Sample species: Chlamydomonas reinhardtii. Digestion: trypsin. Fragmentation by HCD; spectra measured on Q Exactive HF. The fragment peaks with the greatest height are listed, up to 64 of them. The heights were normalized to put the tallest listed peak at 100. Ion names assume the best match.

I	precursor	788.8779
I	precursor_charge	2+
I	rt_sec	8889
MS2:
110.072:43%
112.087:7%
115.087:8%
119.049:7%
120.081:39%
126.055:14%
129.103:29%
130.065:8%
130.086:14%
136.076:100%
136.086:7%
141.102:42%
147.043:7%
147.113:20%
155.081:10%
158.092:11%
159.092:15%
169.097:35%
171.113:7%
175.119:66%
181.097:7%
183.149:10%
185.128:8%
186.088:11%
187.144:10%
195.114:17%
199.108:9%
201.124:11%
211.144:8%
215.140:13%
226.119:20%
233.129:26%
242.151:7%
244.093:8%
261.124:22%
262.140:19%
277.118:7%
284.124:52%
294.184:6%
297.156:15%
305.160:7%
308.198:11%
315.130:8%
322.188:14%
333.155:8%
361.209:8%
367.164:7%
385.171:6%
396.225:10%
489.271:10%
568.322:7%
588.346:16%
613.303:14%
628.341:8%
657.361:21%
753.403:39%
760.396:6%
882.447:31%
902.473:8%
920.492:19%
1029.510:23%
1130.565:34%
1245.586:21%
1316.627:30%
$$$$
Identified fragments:
* 112.087 = imm(R-NH3)
* 120.081 = imm(F)
* 136.076 = imm(Y)
* 141.102 = internal-PA-CO
* 158.092 = y1-NH3
* 169.097 = internal-PA
* 175.119 = y1
* 186.088 = internal-GQ
* 233.129 = a2
* 261.124 = b2
* 277.118 = internal-FE
* 284.124 = internal-PAD
* 305.160 = y2-NH3
* 315.130 = internal-EGQ
* 322.188 = y2
* 333.155 = internal-GQF
* 385.171 = internal-PADT
* 568.322 = y4
* 753.403 = y6
* 882.447 = y7
* 1029.510 = y8
* 1130.565 = y9
* 1245.586 = y10
* 1316.627 = y11
Suggested sequence: YPADTFEGQFVFR, confident, 99%
PTMs: none
Molecular formula: C75H101N17O21
Precursor error: +3.5 ppm
Bond coverage: 9 of 12
Observed mass: 1575.741 Da